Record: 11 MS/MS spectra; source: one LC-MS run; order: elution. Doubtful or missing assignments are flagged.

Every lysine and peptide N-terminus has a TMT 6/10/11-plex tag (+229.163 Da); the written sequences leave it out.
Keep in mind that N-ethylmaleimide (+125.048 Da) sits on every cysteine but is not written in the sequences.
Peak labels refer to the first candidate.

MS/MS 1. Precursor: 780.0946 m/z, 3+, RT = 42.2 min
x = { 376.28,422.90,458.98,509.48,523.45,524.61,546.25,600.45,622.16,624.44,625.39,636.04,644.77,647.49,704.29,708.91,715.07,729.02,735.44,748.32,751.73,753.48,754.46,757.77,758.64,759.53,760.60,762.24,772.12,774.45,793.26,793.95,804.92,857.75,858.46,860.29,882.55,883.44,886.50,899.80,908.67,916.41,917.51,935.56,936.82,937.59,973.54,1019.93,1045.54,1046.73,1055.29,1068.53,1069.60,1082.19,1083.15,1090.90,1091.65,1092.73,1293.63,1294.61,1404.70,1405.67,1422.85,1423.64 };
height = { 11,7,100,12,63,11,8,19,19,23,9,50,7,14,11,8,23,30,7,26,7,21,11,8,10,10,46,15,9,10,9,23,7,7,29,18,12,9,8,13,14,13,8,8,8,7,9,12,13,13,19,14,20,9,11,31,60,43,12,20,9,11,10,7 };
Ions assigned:
y1 +K	376.28
y2 +F	523.45
y3 +T	624.44
y4 +E	753.48
y5 +E	882.55
y6 +W	1068.53
y9 +PGA	1293.63
y9^2+	647.49
y10 +E	1422.85
y13^2+ +E(me)KD	1019.93
b4	916.41
b4^2+	458.98
b5 +E	1045.54
b7^2+ +PG	600.45
b8^2+ +A	636.04
b9^2+ +W	729.02
b12^2+ +EET	908.67
y4-H2O	735.44
y11-H2O^2+	760.60
p-H2O^3+	774.45
y2 iso1	524.61
y3 iso1	625.39
y4 iso1	754.46
b4 iso1	917.51
Peptide matches:
  AE(me)KDEPGAWEETFK: leaning, 75%
  AEKD(me)EPGAWEETFK: doubtful, 10%
Positional isomers that this scan does not fully resolve.
Organism: Mus musculus

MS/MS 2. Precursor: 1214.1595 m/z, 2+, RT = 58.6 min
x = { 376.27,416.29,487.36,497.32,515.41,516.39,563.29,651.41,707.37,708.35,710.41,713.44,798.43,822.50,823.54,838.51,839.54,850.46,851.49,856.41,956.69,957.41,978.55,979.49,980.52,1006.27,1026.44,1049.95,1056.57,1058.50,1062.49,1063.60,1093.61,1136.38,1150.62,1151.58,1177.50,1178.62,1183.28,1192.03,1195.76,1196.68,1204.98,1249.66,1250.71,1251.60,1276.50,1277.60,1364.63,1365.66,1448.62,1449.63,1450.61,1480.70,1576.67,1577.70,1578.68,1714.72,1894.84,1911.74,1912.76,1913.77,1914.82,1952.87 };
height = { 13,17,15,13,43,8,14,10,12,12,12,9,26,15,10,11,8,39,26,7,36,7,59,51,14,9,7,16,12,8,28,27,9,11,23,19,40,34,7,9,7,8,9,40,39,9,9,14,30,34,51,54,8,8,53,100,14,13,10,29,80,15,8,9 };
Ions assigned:
y1 +K	376.27
y4 +TMV	707.37
y7 +ASL	978.55
y8 +D	1093.61
y9 +G	1150.62
y10 +V	1249.66
y11 +D	1364.63
y13 +PD	1576.67
y16^2+ +PTH	956.69
y17^2+ +V	1006.27
y18^2+ +S	1049.95
b2 +VS	416.29
b3 +V	515.41
b5 +PT	713.44
b6 +H	850.46
b8 +PD	1062.49
b9 +D	1177.50
b10 +V	1276.50
b12 +GD	1448.62
b18^2+	1026.44
y16-NH3	1894.84
b3-H2O	497.32
a3	487.36
a6	822.50
b3 iso1	516.39
b6 iso1	851.49
y9 iso1	1151.58
b9 iso1	1178.62
b12 iso1	1449.63
Peptide matches:
  VSVPTHPDDVGDASLTMVK via the M+1 peak: confident, 99%
Mods: only the fixed ones
Monoisotopic mass: 2425.2929 Da
Organism: Mus musculus
Stretches of unproven order: P4-T5, P7-D8, A13-L15, T16-V18

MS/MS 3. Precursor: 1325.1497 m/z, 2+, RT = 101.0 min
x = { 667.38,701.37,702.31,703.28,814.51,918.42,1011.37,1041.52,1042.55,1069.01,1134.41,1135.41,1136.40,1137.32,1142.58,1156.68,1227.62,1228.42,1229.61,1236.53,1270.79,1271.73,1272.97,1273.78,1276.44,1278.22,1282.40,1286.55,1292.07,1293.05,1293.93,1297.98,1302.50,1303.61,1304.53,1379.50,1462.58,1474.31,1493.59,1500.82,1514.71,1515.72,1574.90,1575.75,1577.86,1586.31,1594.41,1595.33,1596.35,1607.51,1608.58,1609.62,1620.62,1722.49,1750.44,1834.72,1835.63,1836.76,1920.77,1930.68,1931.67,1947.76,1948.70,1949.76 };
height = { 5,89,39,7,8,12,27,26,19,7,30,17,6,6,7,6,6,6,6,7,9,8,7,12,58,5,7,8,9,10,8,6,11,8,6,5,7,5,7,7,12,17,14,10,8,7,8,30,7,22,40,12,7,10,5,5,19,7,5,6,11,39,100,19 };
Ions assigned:
y3 +PCK	701.37
y4 +I	814.51
y6 +NL	1041.52
y7 +D	1156.68
y8 +N	1270.79
y10 +PF	1514.71
b6	1134.41
b10	1607.51
b12 +NL	1834.72
b13 +I	1947.76
y3 iso1	702.31
y6 iso1	1042.55
b6 iso1	1135.41
y8 iso1	1271.73
Peptide matches:
  CHFDYNPFNDNLIPCK via the M+1 peak: leaning, 65%
  CHFDYN(deam)PFNDNLIPCK: doubtful, 5%
Either deamidation, or the instrument picked a heavier isotope.

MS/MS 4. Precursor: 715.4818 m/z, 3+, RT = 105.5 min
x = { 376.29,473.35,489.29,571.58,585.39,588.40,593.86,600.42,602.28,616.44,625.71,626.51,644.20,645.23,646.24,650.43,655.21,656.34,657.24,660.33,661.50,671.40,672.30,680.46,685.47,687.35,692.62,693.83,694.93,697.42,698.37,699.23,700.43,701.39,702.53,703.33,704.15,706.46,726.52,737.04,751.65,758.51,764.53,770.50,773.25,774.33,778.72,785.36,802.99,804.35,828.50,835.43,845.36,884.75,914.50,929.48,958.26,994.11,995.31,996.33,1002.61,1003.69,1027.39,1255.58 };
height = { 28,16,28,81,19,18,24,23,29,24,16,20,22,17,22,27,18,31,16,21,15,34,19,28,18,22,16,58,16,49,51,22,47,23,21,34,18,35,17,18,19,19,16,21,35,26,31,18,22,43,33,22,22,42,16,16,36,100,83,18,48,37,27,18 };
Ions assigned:
y1 +K	376.29
y3 +LV	588.40
y5 +GI	758.51
y7 +PF	1002.61
y8^2+ +K	680.46
y9^2+ +I	737.04
y13^2+	929.48
b4	600.42
b5 +A	671.40
b7^2+ +IK	571.58
b9^2+ +PF	693.83
b11^2+ +GI	778.72
b12^2+ +L	835.43
b13^2+ +V	884.75
b5 iso1	672.30
y7 iso1	1003.69
Peptide matches:
  GTVLAIKPFGILVK via the M+1 peak: confident, 99%
Mods: only the fixed ones
Monoisotopic mass: 2142.4113 Da
Organism: Mus musculus
Stretches of unproven order: T2-L4, P8-F9, G10-I11

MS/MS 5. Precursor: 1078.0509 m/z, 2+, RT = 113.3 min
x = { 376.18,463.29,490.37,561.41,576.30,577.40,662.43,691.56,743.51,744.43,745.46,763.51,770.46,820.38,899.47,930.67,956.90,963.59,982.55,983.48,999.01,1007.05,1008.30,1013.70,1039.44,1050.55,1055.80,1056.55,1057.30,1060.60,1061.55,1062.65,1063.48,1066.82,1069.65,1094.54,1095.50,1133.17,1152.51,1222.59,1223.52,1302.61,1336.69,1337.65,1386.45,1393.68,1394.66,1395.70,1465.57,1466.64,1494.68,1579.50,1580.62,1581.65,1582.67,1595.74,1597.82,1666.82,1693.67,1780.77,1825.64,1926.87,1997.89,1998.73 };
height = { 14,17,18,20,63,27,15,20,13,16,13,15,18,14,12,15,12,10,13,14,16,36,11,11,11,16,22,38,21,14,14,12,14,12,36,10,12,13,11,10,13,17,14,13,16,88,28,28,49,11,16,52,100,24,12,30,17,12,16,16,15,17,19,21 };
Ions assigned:
y1 +K	376.18
y2 +S	463.29
y3 +I	576.30
y4 +D	691.56
y5 +E	820.38
y12^2+	770.46
b4	763.51
b6 +D(-h2o)F	1007.05
b7 +S	1094.54
b9 +GA	1222.59
b12 +LED	1579.50
y3 iso1	577.40
Peptide matches:
  TCGFD(-h2o)FSGALEDISK: tentative, 40%
  T(-h2o)CGFDFSGALEDISK: doubtful, 35%
  TCGFDFS(-h2o)GALEDISK: doubtful, 10%
Positional isomers that this scan does not fully resolve.
Organism: Mus musculus

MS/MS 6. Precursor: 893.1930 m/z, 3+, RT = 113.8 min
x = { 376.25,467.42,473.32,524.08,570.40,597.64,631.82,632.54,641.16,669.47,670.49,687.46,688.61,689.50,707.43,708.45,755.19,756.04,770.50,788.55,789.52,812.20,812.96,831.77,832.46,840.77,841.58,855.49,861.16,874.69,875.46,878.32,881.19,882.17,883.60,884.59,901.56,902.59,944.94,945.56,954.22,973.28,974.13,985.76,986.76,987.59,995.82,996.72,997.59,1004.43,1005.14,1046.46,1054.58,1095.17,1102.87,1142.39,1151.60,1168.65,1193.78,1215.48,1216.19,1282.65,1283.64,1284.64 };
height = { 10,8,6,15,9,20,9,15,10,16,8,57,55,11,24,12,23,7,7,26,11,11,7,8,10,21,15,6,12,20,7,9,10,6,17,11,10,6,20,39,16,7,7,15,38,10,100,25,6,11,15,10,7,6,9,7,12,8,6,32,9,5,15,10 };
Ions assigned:
y1 +K	376.25
y3 +KV	832.46
y13^2+	985.76
b4	707.43
b16^2+	1151.60
b16-H2O^2+	1142.39
b4 iso1	708.45
Peptide matches:
  IVHQSLNIM(ox)NSFSQKVK via the M+1 peak: doubtful, 30%

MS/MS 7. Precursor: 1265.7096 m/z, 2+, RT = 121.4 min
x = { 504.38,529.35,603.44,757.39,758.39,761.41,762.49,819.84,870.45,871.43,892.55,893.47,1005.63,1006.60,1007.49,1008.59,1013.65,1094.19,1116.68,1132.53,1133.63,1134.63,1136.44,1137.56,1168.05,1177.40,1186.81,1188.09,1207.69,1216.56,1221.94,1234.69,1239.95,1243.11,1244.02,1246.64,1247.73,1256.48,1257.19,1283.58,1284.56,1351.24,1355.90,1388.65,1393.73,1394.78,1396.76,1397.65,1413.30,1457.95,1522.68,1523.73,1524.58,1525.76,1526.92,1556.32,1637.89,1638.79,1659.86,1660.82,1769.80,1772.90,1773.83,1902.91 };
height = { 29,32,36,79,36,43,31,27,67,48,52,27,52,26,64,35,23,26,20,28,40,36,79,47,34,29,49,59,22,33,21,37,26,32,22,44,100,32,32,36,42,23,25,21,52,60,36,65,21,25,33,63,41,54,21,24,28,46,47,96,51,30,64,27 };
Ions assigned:
y2 +QK	504.38
y3 +V	603.44
y5 +SA	761.41
y6 +M	892.55
y7 +L	1005.63
y8 +Q	1133.63
y9 +L	1246.64
y10 +F	1393.73
y11 +E	1522.68
y12 +H	1659.86
y13 +L	1772.90
b3 +NGQ	529.35
b5 +VE	757.39
b6 +L	870.45
b7 +H	1007.49
b8 +E	1136.44
b9 +F	1283.58
b10 +L	1396.76
b12 +QL	1637.89
b16^2+	1013.65
y8-NH3	1116.68
p-H2O^2+	1256.48
b5 iso1	758.39
b6 iso1	871.43
y6 iso1	893.47
y7 iso1	1006.60
b7 iso1	1008.59
b8 iso1	1137.56
Peptide matches:
  NGQVELHEFLQLMSAVQK via the M+1 peak: confident, 98%
Mods: only the fixed ones
Monoisotopic mass: 2528.3827 Da
Organism: Mus musculus
Stretches of unproven order: N1-Q3, V4-E5, S14-A15, Q17-K18

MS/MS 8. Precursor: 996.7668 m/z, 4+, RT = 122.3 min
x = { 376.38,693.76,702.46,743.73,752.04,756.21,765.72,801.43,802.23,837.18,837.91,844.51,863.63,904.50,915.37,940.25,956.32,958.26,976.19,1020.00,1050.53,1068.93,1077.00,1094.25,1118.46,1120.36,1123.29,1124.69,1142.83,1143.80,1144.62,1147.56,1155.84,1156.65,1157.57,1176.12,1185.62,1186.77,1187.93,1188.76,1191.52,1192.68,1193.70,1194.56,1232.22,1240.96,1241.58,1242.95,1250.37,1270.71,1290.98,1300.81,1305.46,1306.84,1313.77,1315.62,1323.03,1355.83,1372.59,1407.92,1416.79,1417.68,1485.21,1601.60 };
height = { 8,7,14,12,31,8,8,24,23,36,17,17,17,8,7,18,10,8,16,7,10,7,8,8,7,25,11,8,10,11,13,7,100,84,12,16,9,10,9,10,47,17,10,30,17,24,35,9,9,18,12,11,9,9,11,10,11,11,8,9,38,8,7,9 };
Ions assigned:
y9	1118.46
y14^2+	765.72
y16^2+ +PV	863.63
y22^2+	1155.84
y23^2+ +A	1191.52
y24^2+ +V	1240.96
b14^2+	752.04
b16^2+ +VA	837.18
b20^2+	1050.53
b22-H2O^2+	1120.36
a7 or b15^2+	801.43
b25^2+ or y11-H2O	1270.71
Peptide matches:
  LASPSGSTSSGLEVVAPEVTSAPVSGPGILDDSATICR via the M+2 peak: tentative, 60%
  ECPQQESDIVFLIDGSGSINNIDFQKM(ox)K: doubtful, 5%
More than one sequence is compatible with the scan.

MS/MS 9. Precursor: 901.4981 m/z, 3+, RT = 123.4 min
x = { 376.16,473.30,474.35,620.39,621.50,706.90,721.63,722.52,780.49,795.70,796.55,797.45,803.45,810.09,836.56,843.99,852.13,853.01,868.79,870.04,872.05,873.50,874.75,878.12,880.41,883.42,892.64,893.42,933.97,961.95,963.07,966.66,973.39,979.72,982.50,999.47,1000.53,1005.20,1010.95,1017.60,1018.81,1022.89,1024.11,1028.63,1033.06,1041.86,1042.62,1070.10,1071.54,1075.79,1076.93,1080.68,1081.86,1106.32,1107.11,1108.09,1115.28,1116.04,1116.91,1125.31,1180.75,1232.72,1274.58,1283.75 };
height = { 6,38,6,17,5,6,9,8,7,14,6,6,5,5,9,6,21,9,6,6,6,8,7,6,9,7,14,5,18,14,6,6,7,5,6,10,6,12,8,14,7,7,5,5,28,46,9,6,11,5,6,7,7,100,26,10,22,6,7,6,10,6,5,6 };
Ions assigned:
y1 +K	376.16
y2 +P	473.30
y4 +TF	721.63
y5 +D	836.56
y6 +Y	999.47
b7	1017.60
b12^2+	795.70
b13^2+ +L	852.13
b14^2+ +Y	933.97
b17^2+ +DTF	1115.28
b17-H2O^2+	1106.32
y3 or b3	620.39
y16^2+ or b16^2+	1041.86
y2 iso1	474.35
Peptide matches:
  QYVSPVNPSQLFLYDTFPK via the M+1 peak: fairly confident, 90%
Mods: only the fixed ones
Monoisotopic mass: 2700.4569 Da
Organism: Mus musculus
Stretches of unproven order: Q1-N7, P8-F12, T16-F17

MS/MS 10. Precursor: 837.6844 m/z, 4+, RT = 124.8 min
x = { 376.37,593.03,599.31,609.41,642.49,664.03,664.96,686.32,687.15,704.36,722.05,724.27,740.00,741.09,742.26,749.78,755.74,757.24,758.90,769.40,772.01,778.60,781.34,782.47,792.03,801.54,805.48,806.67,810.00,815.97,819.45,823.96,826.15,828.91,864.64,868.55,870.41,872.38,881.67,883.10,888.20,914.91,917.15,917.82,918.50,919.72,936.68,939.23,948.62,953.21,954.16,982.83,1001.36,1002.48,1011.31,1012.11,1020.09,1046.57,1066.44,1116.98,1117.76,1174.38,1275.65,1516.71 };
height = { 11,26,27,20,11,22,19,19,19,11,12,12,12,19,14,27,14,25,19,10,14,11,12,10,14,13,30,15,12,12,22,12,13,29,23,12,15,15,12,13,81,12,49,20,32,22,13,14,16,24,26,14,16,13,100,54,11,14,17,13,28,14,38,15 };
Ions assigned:
y4	599.31
y5 +S	686.32
y6 +A	757.24
y7 +D	872.38
y8 +E	1001.36
y11^2+ +PDI	664.03
b6^2+	593.03
b8^2+ +PC	755.74
b10^2+ +PE	868.55
b13^2+ +GLD	1011.31
b15^2+ +PD	1116.98
Peptide matches:
  EELLKLPCPEGLDPDIEDASPVCR via the M+1 peak: confident, 99%
Mods: only the fixed ones
Monoisotopic mass: 3345.6878 Da
Organism: Mus musculus
Stretches of unproven order: E1-L6, P7-C8, P9-E10, G11-D13, P14-D15, P21-R24

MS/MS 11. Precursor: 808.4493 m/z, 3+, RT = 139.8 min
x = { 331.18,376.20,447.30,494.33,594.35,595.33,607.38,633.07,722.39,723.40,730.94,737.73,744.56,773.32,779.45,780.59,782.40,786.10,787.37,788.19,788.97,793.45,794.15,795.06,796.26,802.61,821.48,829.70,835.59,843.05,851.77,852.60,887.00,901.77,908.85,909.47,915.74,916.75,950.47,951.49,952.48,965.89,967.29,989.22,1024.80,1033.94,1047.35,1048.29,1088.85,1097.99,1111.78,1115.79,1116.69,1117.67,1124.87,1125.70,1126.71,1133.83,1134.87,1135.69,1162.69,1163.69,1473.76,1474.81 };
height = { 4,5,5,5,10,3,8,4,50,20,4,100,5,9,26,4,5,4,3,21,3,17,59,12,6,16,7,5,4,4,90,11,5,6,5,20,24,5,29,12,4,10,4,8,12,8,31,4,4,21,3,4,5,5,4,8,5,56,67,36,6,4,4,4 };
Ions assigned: nothing assigned
Peptide matches: unassigned

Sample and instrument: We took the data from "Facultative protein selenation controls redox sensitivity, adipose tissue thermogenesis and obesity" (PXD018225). Sample organism: Mus musculus. Digestion protease: trypsin. MS/MS on LTQ Orbitrap Velos, fragmentation by CID. Expect fragment mass errors of up to 0.5 m/z.